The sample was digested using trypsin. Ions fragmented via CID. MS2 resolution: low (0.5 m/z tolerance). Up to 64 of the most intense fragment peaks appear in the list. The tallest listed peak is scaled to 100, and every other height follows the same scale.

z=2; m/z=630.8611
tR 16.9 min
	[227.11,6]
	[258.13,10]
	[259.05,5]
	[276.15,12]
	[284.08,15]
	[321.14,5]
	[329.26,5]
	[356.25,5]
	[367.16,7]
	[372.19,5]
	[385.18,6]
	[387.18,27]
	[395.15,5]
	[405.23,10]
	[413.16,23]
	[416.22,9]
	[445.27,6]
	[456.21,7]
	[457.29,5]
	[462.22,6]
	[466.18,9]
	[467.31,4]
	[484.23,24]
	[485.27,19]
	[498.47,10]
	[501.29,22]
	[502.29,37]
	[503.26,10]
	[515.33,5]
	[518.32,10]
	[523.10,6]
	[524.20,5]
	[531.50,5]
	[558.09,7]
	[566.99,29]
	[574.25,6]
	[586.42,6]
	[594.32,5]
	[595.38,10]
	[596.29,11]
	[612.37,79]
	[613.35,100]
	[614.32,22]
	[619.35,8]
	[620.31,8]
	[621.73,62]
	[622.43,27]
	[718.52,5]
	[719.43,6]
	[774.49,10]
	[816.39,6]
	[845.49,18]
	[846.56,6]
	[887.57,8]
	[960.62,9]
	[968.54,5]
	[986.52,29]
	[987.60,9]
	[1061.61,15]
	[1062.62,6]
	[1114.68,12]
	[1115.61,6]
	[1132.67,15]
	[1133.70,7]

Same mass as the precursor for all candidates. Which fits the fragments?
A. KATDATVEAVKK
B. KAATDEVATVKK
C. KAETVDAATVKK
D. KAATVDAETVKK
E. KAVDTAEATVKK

(A)
Series b and y, matched ions: 15 for A, 11 for B, 11 for C, 12 for D and 10 for E.

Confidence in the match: 99%
Peaks accounted for: 258.13 is y2-NH3, 284.08 is b3-NH3, 356.25 is y3-H2O, 416.22 is b4, 445.27 is y4, 531.50 is y10^2, 566.99 is y11^2, 574.25 is y5, 621.73 is precursor-H2O^2, 774.49 is y7, 816.39 is b8, 845.49 is y8, 846.56 is y8 iso1, 887.57 is b9, 960.62 is y9, 968.54 is b10-H2O, 986.52 is b10, 987.60 is b10 iso1, 1061.61 is y10, 1062.62 is y10 iso1, 1114.68 is b11, 1132.67 is y11, 1133.70 is y11 iso1